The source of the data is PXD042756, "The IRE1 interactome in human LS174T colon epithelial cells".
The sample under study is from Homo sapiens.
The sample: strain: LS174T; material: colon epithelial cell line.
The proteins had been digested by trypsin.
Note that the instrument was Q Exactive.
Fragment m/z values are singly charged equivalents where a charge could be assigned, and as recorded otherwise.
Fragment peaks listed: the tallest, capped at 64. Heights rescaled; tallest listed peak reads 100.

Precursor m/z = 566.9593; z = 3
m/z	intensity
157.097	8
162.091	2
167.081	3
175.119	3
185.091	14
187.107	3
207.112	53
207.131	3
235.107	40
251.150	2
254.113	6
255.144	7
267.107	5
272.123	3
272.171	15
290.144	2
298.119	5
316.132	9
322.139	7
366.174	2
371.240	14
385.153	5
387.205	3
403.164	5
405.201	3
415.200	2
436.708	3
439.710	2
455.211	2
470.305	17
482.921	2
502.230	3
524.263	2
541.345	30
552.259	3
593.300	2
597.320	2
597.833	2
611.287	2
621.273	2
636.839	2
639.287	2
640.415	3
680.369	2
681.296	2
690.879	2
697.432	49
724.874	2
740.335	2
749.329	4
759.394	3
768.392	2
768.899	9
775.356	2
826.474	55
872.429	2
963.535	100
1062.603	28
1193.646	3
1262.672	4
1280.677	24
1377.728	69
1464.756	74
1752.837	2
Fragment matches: 175.119 y1, 272.171 y2, 371.240 y3, 470.305 y4, 541.345 y5, 640.415 y6, 697.432 y7, 826.474 y8, 963.535 y9, 1062.603 y10, 1193.646 y11, 597.320 y11^2, 1280.677 y12, 1377.728 y13, 1464.756 y14, 235.107 b2, 322.139 b3, 255.144 y2-NH3, 1262.672 y12-H2O, 680.369 y13-H2O^2, 759.394 y15-H2O^2, 207.112 a2, 157.097 int. GV, 167.081 int. SP-H2O, 185.091 int. SP, 254.113 int. SPS-H2O, 267.107 int. HE, 272.123 int. SPS, 298.119 int. PSM-H2O, 316.132 int. PSM, 366.174 int. VHE, 403.164 int. SPSM, 415.200 int. PSMV, 552.259 int. PSMVH, 681.296 int. PSMVHE
Rank 1: YASPSMVHEGVAVVPR
Conf.: 99%
Alternatives: nothing close
Calculated monoisotopic mass: 1697.8559 Da
Matched intensity: 90%
Bond coverage: 14 of 15
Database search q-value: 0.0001
Species: Homo sapiens
Neutral mass: 1697.856 Da
Order not shown by the fragments: Y1-A2